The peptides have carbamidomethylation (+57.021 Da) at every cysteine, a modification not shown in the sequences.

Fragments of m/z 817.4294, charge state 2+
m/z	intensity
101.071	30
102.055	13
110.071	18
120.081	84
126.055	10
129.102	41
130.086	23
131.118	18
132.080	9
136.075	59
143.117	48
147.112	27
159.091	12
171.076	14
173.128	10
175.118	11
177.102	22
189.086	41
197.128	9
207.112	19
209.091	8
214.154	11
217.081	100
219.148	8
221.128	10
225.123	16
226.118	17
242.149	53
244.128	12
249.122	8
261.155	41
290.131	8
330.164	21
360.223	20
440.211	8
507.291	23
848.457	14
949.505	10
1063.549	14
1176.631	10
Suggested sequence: SELQLNTGNGLFVNK
Confidence: secure, 99%
Modifications: none | Calculated mass: 1632.8471 Da | Share of listed intensity explained: 64% | Bond coverage: 10 of 14 | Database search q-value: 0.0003 | Order taken from the database: S1-E2, G8-L11
Peak annotations: 147.112 y1; 261.155 y2; 360.223 y3; 507.291 y4; 848.457 y8; 949.505 y9; 1063.549 y10; 1176.631 y11; 217.081 b2; 330.164 b3; 129.102 y1-H2O; 130.086 y1-NH3; 244.128 y2-NH3; 440.211 b4-H2O; 189.086 a2; 214.154 internal LQ-CO; 242.149 internal LQ; 101.071 imm. Q; 102.055 imm. E; 120.081 imm. F

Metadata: Sample: Rattus norvegicus. Conditions of this sample: method: nanoLC-MS/MS, data-dependent acquisition, label-free. The proteins were cleaved with trypsin.